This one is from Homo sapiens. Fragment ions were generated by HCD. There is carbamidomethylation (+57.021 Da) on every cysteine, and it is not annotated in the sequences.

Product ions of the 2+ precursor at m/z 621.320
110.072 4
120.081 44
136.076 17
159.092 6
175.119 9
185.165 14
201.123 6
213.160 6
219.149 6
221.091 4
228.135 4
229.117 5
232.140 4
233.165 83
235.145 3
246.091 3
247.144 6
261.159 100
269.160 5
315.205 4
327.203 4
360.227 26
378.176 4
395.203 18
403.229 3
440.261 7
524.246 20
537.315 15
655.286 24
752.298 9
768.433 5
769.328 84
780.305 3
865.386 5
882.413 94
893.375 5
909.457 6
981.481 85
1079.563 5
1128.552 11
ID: LFVINMEYGR
Match confidence: almost certain, 99%
Mods: none
Formula: C57H88N14O15S
Calculated monoisotopic mass: 1240.6274 Da
Share of listed intensity explained: 89%
Cleavages seen: 9 of 9
Source protein: FAD-dependent oxidoreductase domain-containing protein 2 (FOXRED2, Q8IWF2)
Species: Homo sapiens
Order not shown by the fragments: none
Peaks accounted for: 120.08 F immonium | 136.08 Y immonium | 175.12 y1 | 185.17 int VI-CO | 213.16 int VI | 219.15 int FV-CO | 221.09 int YG | 228.14 int IN | 232.14 y2 | 233.17 a2 | 246.09 int NM | 247.14 int FV | 261.16 b2 | 327.20 int VIN | 360.23 b3 | 378.18 y3-NH3 | 395.20 y3 | 524.25 y4 | 655.29 y5 | 752.30 y6-NH3 | 769.33 y6 | 865.39 y7-NH3 | 882.41 y7 | 981.48 y8 | 1128.55 y9